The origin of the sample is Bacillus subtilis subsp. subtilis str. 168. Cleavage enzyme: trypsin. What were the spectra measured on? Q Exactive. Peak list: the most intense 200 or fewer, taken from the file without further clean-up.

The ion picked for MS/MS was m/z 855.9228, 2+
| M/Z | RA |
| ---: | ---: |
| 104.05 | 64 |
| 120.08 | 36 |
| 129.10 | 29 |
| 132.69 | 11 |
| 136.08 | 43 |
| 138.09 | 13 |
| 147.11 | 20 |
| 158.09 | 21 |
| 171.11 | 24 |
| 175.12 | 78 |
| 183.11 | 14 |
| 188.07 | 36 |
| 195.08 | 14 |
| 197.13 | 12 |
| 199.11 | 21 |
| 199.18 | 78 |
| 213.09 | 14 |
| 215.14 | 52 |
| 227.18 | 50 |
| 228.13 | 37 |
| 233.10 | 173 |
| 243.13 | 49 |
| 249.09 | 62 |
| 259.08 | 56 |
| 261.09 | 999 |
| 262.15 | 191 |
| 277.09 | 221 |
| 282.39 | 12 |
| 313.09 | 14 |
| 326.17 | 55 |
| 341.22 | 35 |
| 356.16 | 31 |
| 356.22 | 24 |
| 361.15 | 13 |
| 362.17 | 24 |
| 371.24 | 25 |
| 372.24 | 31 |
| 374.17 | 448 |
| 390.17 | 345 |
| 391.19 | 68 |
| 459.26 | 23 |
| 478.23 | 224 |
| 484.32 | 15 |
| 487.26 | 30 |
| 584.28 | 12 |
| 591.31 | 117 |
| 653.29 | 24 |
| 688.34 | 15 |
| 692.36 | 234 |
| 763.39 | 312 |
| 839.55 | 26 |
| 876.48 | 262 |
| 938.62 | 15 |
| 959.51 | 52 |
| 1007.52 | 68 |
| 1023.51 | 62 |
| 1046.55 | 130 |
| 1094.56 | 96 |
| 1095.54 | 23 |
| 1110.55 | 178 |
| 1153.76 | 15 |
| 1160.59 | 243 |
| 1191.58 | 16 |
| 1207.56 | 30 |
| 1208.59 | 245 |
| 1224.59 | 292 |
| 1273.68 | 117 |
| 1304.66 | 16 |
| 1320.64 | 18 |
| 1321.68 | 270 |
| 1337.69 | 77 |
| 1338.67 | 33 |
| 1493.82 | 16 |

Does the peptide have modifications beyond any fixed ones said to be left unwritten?
Yes, specifically oxidation on M7.

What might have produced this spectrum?
MEILNSM(+15.99)LATLSESR (very strong)

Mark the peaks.
immonium M at 104.05; y1-NH3 at 158.09; y1 at 175.12; TL-H2O internal at 197.13; IL-CO internal at 199.18; TL internal at 215.14; IL internal at 227.18; LN internal at 228.13; a2 at 233.10; EI internal at 243.13; b2 at 261.09; y2 at 262.15; ILN internal at 341.22; b3-H2O at 356.16; EIL internal at 356.22; b3 at 374.17; y3 at 391.19; a4 at 459.26; y4 at 478.23; b4 at 487.26; b5-NH3 at 584.28; y5 at 591.31; b6 at 688.34; y6 at 692.36; y7 at 763.39; y8 at 876.48; y9-CH4SO at 959.51; y9 at 1023.51; y10-CH4SO at 1046.55; y10 at 1110.55; y11-CH4SO at 1160.59; y11-NH3 at 1207.56; y11 at 1224.59; y12-CH4SO at 1273.68; y12 at 1337.69